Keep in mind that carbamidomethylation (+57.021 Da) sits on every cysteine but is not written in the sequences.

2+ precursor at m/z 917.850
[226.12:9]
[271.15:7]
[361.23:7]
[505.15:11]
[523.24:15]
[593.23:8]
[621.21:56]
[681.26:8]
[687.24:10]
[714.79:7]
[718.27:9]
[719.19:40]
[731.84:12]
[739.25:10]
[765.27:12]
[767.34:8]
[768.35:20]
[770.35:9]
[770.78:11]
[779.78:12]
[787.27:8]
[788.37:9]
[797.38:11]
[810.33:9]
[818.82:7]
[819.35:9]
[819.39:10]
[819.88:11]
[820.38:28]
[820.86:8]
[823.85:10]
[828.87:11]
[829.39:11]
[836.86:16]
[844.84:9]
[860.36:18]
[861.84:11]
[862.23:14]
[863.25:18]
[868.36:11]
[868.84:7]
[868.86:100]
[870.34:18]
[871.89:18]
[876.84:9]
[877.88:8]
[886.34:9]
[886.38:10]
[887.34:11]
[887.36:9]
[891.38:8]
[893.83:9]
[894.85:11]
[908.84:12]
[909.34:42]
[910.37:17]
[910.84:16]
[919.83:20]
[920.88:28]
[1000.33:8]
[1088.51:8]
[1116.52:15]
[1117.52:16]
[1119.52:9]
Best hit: RNS[Phospho]NS[Phospho]PPSPSSM[Oxidation]NQR, high, 90%
Mods: phosphorylation on S3, phosphorylation on S5 and oxidation on M12
Cleavages seen: 3 of 14
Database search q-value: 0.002
Protein: Interferon regulatory factor 2-binding protein 2 (IRF2BP2, Q7Z5L9)
Species: Homo sapiens
Observed mass: 1833.685 Da
Fragment annotation: 868.86: prec-H3PO4^2, 621.21: b(5)-H3PO4, 909.34: prec-NH3^2, 719.19: b(5), 1117.52: y(10) M+1, 1116.52: y(10), 908.84: prec-H2O^2, 718.27: b(6)-H3PO4, 1000.33: b(8), 271.15: b(2)

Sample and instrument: Sample: Homo sapiens. Proteins were subjected to digestion with trypsin. Instrument | autoflex.